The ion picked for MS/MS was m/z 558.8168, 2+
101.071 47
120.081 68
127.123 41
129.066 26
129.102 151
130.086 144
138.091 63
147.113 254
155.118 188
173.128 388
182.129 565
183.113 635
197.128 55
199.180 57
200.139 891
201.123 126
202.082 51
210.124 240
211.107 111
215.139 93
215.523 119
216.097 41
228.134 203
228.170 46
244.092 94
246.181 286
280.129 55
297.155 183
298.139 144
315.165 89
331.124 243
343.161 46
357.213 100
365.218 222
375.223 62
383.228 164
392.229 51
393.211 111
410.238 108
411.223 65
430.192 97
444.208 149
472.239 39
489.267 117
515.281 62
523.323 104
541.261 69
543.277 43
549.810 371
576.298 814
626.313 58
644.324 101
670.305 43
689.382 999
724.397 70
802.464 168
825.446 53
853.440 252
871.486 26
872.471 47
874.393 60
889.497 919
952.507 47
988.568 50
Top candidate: QVSIISNEVK
Probability: 99%
Error: +0.4 ppm
Intensity explained: 79%
Precursor neutral mass: 1115.619 Da
Order not fixed by the main ion series: none
Annotation: 147.113 = y1, 246.181 = y2, 375.223 = y3, 489.267 = y4, 576.298 = y5, 689.382 = y6, 802.464 = y7, 889.497 = y8, 988.568 = y9, 228.134 = b2, 315.165 = b3, 129.102 = y1-H2O, 130.086 = y1-NH3, 228.170 = y2-H2O, 357.213 = y3-H2O, 472.239 = y4-NH3, 871.486 = y8-H2O, 872.471 = y8-NH3, 210.124 = b2-H2O, 211.107 = b2-NH3, 297.155 = b3-H2O, 298.139 = b3-NH3, 410.238 = b4-H2O, 411.223 = b4-NH3, 523.323 = b5-H2O, 724.397 = b7-H2O, 853.440 = b8-H2O, 952.507 = b9-H2O, 101.071 = a1, 200.139 = a2, 549.810 = precursor-H2O(2+), 173.128 = internal SI-CO, 183.113 = internal SI-H2O, 201.123 = internal SI, 202.082 = internal SN, 216.097 = internal NE-CO, 244.092 = internal NE, 331.124 = internal SNE, 343.161 = internal NEV, 430.192 = internal SNEV, 444.208 = internal ISNE

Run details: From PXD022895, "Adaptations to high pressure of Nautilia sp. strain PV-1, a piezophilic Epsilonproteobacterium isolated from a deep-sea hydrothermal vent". Sample: Nautilia sp. PV-1. The sample: strain: PV-1; material: cells; genome: NZ_CP026530. Digestion of the proteins employed trypsin. Source instrument: Q Exactive HF.